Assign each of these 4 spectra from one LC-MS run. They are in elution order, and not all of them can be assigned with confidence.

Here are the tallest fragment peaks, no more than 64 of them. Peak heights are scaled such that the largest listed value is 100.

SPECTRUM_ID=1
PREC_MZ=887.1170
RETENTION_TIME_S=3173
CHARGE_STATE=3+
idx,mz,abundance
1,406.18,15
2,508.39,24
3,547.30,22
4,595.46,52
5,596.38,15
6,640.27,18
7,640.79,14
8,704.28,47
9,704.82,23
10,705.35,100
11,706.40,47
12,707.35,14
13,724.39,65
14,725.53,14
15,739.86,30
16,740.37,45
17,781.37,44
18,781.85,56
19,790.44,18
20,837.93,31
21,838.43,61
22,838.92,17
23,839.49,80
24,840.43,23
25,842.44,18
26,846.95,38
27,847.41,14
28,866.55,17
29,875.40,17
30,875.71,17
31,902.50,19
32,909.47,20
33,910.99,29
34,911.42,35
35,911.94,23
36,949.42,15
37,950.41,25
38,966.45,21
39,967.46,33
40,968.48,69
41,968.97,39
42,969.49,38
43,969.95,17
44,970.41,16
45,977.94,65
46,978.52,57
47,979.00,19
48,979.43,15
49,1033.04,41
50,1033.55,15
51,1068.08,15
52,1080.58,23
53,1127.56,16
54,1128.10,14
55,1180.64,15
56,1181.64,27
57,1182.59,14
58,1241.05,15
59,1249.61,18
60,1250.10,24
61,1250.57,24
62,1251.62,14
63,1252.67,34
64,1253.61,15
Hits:
* (+304.21)-TPSDHHNWQATLQN(+0.98)ESGK(+304.21), 0.85
* (+304.21)-TPSDHHNWQATLQ(+0.98)NESGK(+304.21), 0.10
Localization is not certain.
Calculated monoisotopic mass: 2658.3283 Da | Bonds covered: 12 of 17 | Residues the ladder does not order: P2-D4, H6-N7, W8-Q9, G17-K18
Peak annotations for the leading candidate: b1 (406.18), y2 (508.39), b7 2+ (547.30), y3 (595.46), y3 isotope (596.38), b9 2+ (704.28), b4 (705.35), b4 isotope (706.40), y4 (724.39), y4 isotope (725.53), b10 2+ (739.86), b11-H2O 2+ (781.37), b11 2+ (790.44), b12-H2O 2+ (837.93), y5 (839.49), y5 isotope (840.43), b5 (842.44), b12 2+ (846.95), y13 2+ (909.47), b13 2+ (911.42), y6 (967.46), b14 2+ (968.48), y14 2+ (977.94), b15 2+ (1033.04), y7 (1080.58), y17 2+ (1127.56), y8 (1181.64), y8 isotope (1182.59), y9 (1252.67), y9 isotope (1253.61)

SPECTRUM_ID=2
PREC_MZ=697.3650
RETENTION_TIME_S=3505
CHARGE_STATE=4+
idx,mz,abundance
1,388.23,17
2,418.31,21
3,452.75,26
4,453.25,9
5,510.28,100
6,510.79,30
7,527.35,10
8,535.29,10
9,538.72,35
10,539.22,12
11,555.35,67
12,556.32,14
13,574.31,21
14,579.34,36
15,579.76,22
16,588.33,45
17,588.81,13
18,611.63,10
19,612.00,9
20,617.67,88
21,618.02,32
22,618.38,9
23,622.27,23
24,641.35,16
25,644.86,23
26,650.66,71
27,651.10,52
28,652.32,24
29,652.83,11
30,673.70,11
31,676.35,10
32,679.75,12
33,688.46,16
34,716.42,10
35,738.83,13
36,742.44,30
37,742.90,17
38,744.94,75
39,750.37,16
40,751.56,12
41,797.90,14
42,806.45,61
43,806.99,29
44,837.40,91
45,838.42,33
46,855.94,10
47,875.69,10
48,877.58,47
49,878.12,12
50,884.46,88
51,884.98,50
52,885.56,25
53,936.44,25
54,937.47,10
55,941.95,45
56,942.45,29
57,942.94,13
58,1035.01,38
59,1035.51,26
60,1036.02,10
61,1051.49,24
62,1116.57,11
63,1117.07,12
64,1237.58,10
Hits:
* (+304.21)-LHYGEN(+0.98)GVQK(+304.21)DVSQSSIC(+57.02)R, 0.98
Calculated monoisotopic mass: 2785.4314 Da | Bonds covered: 15 of 18 | Taxon: Macaca mulatta | Residues the ladder does not order: S16-R19
Peak annotations: b4 2+ (388.23), b1 (418.31), b5 2+ (452.75), b6 2+ (510.28), a2 (527.35), y4 (535.29), b7 2+ (538.72), b2 (555.35), b2 isotope (556.32), b8 2+ (588.33), b11 3+ (617.67), y5 (622.27), b9 2+ (652.83), y10 2+ (742.44), y17 3+ (744.94), y6 (750.37), y11 2+ (806.45), y7 (837.40), y7 isotope (838.42), y12 2+ (855.94), y13 2+ (884.46), y8 (936.44), y8 isotope (937.47), y14 2+ (941.95), y16 2+ (1035.01), y9 (1051.49), y17 2+ (1116.57)

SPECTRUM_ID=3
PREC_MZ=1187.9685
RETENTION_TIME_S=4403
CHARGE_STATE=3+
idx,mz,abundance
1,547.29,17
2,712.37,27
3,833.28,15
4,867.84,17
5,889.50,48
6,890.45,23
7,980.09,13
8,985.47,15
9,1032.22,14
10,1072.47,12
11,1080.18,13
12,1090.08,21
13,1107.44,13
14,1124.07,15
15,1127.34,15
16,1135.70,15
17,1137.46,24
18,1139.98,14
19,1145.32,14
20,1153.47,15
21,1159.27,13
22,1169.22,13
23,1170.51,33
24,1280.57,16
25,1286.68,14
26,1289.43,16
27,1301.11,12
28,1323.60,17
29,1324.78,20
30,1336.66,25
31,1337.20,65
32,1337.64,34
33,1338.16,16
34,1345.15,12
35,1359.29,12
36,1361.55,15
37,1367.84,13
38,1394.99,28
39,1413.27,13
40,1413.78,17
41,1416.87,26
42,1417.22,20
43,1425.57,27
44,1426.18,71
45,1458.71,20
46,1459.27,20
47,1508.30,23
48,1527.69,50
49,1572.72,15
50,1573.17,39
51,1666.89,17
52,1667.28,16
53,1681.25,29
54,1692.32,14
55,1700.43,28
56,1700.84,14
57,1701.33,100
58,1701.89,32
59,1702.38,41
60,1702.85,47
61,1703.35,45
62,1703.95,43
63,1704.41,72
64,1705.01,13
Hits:
* (+304.21)-IEVQDTSGGTTALRPSASTQ(+0.98)ALSSSVSSSK(+304.21), 0.35
* (+304.21)-IEVQDTSGGTTALRPSASTQALSSSVSSSK(+304.21) as its M+1 isotope, 0.15
* (+304.21)-IEVQ(+0.98)DTSGGTTALRPSASTQALSSSVSSSK(+304.21), 0.15
Peak annotations for the leading candidate: b2 (547.29), y4 (712.37), b5 (889.50), b5 isotope (890.45), y7 (985.47), y8 (1072.47), b19-H2O 2+ (1080.18), y20 2+ (1135.70), b20 2+ (1153.47), y24 2+ (1286.68), b23 2+ (1289.43), y25 2+ (1337.20), y26 2+ (1394.99), b26-H2O 2+ (1416.87), b26 2+ (1426.18), y27 2+ (1458.71), y28 2+ (1508.30), y29 2+ (1573.17)

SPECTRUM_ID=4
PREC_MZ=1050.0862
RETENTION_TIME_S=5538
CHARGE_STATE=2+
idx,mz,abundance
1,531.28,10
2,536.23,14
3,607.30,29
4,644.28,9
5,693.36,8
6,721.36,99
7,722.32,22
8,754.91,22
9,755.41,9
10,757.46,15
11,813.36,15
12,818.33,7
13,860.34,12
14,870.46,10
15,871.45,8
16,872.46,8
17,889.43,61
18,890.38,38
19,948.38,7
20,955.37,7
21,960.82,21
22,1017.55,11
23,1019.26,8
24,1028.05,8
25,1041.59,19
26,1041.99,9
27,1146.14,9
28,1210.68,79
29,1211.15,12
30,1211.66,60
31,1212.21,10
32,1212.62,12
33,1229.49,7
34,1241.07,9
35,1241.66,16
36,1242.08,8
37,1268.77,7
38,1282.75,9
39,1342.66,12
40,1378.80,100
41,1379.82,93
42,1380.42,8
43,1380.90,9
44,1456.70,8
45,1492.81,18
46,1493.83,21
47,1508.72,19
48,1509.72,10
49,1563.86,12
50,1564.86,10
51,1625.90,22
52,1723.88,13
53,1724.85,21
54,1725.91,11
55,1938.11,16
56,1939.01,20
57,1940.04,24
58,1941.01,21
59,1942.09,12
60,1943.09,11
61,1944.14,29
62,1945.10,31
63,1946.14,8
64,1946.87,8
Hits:
* (+304.21)-AC(+57.02)ANPAPGSVILLENLR, 0.99
Calculated monoisotopic mass: 2098.1529 Da | Bonds covered: 10 of 16 | Specificity: one end was not made by the enzyme | Residues the ladder does not order: P7-V10, E14-R17
Peak annotations: y4 (531.28), b2 (536.23), b3 (607.30), y5 (644.28), a4 (693.36), b4 (721.36), b4 isotope (722.32), y6 (757.46), b5 (818.33), y7 (870.46), b6-NH3 (872.46), b6 (889.43), b6 isotope (890.38), y11 (1210.68), b10 (1229.49), b11 (1342.66), y13 (1378.80), y13 isotope (1379.82), y14 (1492.81), y15 (1563.86), y15 isotope (1564.86), y16 (1723.88)

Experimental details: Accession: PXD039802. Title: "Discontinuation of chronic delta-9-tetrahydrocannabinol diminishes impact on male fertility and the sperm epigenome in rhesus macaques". organism=Macaca mulatta. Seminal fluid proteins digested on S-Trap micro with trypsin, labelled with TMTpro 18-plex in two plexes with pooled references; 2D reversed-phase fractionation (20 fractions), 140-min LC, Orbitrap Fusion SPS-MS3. Sample conditions: run type: fraction series; material: seminal fluid; mixed conditions: pre-THC, moderate THC, heavy THC and post-discontinuation samples plus pooled reference. The digestion used trypsin. Tandem mass spectra were obtained on Orbitrap Fusion. Fragment masses are of low resolution, good to about 0.5 m/z.